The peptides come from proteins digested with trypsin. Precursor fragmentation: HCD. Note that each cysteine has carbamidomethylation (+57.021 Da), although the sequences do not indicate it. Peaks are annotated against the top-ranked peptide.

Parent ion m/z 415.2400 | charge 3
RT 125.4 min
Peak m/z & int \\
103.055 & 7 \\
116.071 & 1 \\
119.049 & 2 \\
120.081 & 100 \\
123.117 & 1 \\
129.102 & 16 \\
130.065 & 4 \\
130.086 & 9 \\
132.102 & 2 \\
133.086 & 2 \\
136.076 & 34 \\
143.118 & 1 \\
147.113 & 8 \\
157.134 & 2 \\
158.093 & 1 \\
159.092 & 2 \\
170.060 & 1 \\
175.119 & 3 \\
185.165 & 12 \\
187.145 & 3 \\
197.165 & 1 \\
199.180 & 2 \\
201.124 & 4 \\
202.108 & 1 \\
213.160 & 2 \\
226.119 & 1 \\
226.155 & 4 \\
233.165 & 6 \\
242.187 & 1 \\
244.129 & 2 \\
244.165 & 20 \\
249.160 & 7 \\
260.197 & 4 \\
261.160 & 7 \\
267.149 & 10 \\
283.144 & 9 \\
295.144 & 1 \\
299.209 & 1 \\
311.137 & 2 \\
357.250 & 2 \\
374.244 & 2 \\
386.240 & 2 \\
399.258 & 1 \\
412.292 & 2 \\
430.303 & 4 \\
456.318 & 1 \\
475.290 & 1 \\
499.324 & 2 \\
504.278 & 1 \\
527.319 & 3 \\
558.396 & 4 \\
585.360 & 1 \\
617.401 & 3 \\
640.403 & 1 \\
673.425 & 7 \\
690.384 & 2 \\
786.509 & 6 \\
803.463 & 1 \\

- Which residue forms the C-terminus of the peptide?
  The residue is lysine (K).

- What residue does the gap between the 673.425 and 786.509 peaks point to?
  The peaks are 113.084 apart, matching leucine or isoleucine (L/I) with residue mass 113.084.

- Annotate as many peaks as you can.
    120.081 immonium F
  129.102 y(1)-H2O
  130.086 y(1)-NH3
  136.076 immonium Y
  147.113 y(1)
  187.145 y(3)^2+
  242.187 y(2)-H2O
  244.129 int. DK
  260.197 y(2)
  267.149 a(2)
  283.144 int. FY-CO
  295.144 b(2)
  299.209 int. KGI
  311.137 int. FY
  412.292 y(4)-H2O
  430.303 y(4)
  475.290 y(8)^2+
  558.396 y(5)
  673.425 y(6)
  786.509 y(7)

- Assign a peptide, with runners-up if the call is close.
  FFYLDKGILK 99%

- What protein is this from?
  Oxysterol-binding protein-related protein 3 (OSBPL3, Q9H4L5), residues 73 to 82.